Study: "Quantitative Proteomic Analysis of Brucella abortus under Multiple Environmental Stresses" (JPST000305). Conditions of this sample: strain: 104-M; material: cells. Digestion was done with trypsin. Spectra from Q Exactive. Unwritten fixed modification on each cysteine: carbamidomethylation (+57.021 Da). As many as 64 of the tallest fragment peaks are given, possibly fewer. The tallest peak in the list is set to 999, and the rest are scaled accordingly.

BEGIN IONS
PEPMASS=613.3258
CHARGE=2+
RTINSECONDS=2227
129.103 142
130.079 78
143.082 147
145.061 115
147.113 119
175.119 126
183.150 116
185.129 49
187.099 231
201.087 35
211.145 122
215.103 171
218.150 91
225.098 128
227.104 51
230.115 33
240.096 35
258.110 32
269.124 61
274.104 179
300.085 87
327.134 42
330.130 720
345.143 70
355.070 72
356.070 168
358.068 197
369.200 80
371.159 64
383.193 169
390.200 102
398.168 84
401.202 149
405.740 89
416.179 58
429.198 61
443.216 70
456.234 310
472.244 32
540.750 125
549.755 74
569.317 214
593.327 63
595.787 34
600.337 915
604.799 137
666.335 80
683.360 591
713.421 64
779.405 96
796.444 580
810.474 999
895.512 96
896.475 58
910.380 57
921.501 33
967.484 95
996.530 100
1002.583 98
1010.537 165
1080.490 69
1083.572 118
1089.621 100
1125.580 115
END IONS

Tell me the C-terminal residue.
K, that is, lysine.

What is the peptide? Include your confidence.
AASGEPLPLGDAK, probability 99%

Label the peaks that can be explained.
y1-H2O = 129.103; b2 = 143.082; y1 = 147.113; y2 = 218.150; b3 = 230.115; b4-H2O = 269.124; internal SGE = 274.104; internal ASGE = 345.143; internal SGEP = 371.159; internal PLGD = 383.193; y4 = 390.200; b5-H2O = 398.168; y8^2 = 405.740; b5 = 416.179; internal PLPLGD = 593.327; y6 = 600.337; y7 = 713.421; y8 = 810.474; y9-H2O = 921.501; y10 = 996.530; y11 = 1083.572

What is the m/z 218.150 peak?
The ion at m/z 218.150 is y2, corresponding to the last 2 residues (AK), charge 1+.